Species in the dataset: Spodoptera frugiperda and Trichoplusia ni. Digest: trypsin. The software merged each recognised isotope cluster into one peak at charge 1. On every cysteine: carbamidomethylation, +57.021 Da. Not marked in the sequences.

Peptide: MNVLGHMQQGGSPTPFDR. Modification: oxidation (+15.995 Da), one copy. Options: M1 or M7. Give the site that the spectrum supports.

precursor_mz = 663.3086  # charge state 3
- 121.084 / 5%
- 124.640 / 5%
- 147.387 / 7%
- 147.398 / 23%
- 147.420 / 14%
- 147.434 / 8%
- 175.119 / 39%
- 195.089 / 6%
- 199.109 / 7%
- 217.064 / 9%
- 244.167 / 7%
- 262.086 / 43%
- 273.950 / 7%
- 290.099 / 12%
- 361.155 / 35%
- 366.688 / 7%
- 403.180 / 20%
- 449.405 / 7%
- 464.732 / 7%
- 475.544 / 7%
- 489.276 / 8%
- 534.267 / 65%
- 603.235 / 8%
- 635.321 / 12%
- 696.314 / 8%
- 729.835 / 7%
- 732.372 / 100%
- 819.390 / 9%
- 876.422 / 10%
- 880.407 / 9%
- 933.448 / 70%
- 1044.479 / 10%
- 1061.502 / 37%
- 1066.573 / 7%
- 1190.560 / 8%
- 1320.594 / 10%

Site assignment: M1 (M[Oxidation]NVLGHMQQGGSPTPFDR). When tested against b2 at 262.086, b3 at 361.155 and y12 at 1320.594, the placement at M1 holds and the placement at M7 does not.

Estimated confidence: firm
Peak annotations: 175.12 [y1], 534.27 [y4], 635.32 [y5], 732.37 [y6], 366.69 [y6^2], 876.42 [y8], 933.45 [y9], 1061.50 [y10], 1320.59 [y12], 262.09 [b2], 361.16 [b3], 1044.48 [y10-17], 195.09 [internal GH], 199.11 [internal PT]